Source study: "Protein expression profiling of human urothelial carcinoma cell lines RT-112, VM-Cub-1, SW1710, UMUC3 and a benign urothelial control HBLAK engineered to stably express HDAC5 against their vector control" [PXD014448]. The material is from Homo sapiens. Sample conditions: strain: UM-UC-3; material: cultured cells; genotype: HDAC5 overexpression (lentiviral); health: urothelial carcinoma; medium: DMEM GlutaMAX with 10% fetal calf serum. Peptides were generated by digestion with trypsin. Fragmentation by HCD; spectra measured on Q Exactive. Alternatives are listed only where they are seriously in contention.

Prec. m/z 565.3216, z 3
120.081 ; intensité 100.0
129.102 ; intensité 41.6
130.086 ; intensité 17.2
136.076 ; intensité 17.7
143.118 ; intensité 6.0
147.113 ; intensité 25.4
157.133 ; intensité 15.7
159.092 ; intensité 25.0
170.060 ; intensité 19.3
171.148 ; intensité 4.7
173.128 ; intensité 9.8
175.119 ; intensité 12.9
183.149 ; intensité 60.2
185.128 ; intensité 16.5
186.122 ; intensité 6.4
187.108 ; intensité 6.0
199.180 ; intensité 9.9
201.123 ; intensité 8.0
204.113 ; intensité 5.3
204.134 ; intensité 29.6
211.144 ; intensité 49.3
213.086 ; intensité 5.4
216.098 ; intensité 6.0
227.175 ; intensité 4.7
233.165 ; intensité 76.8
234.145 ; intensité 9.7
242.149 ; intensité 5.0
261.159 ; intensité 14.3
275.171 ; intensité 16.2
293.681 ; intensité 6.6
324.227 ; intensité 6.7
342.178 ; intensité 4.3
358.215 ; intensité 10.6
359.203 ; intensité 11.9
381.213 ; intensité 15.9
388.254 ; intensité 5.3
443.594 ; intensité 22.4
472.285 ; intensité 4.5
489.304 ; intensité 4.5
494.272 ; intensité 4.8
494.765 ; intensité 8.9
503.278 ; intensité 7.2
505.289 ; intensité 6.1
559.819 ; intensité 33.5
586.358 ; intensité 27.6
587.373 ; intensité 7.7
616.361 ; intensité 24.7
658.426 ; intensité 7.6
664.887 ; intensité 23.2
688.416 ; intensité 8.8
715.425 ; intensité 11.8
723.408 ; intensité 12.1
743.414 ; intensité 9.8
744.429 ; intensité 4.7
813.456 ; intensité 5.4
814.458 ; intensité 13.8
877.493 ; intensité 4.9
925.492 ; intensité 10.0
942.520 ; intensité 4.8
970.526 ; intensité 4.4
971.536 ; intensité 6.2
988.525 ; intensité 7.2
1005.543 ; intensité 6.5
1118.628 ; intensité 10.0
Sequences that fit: no reliable match
Neutral mass: 1692.943 Da